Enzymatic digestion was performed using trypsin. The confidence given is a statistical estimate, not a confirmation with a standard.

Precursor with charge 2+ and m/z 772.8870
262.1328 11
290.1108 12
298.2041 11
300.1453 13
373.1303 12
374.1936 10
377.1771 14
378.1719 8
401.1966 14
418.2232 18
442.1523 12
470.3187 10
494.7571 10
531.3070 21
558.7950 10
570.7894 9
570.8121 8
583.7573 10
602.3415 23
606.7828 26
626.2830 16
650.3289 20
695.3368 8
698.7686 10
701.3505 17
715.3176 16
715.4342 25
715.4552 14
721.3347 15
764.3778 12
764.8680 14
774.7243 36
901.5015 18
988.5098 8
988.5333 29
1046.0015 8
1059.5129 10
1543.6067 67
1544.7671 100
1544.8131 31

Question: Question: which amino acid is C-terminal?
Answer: It is lysine (K).

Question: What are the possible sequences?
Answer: AIDEQSADIALGVDK, 0.99

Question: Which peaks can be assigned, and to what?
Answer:
  262.1328 y(2)
  373.1303 DEQ internal
  401.1966 y(4)-NH3
  418.2232 y(4)
  494.7571 y(10)^2
  531.3070 y(5)
  558.7950 y(11)^2
  602.3415 y(6)
  626.2830 b(6)-H2O
  715.3176 b(7)
  715.4342 y(7)
  764.3778 prec-NH3^2
  901.5015 y(9)
  988.5333 y(10)
  1544.7671 prec

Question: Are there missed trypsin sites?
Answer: No.

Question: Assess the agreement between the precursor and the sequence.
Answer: That is an error of -8.7 ppm, since the calculated m/z is 772.8938.

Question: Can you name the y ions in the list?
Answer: y2, y4, y5, y6, y7, y9, y10 and y11.